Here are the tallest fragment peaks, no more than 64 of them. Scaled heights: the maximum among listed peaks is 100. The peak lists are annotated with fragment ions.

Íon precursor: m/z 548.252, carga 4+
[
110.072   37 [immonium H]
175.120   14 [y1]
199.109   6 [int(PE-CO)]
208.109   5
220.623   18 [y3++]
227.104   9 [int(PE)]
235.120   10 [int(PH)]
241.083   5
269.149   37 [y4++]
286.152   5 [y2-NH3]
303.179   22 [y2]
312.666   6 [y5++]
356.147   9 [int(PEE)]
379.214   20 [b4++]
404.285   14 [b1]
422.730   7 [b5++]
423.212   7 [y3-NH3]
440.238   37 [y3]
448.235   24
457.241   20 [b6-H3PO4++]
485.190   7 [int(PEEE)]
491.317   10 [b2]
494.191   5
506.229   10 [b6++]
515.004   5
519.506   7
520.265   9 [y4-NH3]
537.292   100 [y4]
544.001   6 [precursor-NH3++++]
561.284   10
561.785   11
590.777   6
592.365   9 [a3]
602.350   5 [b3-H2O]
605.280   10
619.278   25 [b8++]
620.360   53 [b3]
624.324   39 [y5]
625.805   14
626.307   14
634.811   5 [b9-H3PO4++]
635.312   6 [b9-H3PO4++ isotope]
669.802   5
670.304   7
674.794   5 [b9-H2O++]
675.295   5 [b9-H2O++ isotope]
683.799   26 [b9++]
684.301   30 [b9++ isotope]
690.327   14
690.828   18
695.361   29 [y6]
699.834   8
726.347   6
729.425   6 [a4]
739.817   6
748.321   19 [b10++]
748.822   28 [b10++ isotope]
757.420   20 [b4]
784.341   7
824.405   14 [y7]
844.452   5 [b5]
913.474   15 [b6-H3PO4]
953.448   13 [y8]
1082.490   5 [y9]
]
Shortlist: {"[TMTpro]-VSEHSS[Phospho]PEEEASPHQR": "99%"}
Modifications: a TMTpro tag on the N-terminus and phosphorylation on S6 | Chemical formula: C81[13C]7H138N25[15N]2O36P | Calculated monoisotopic mass: 2188.9711 Da | Backbone bonds with an ion: 15 of 15 | Protein: Protein phosphatase 1 regulatory subunit 1B (Ppp1r1b, Q60829) | Residues: 41-56

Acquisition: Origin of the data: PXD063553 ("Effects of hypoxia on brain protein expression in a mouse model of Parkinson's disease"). Sample source (organism): Mus musculus. Experimental condition: strain: C57BL/6J; material: substantia nigra; extract: phosphopeptide enrichment (Fe-NTA); method: TMTpro multiplex, Orbitrap LC-MS/MS; mixed conditions: alpha-synuclein monomer or preformed fibril injection, normoxia (21% oxygen) or hypoxia (11% oxygen). Digestion was done with trypsin. Peptides were fragmented with HCD.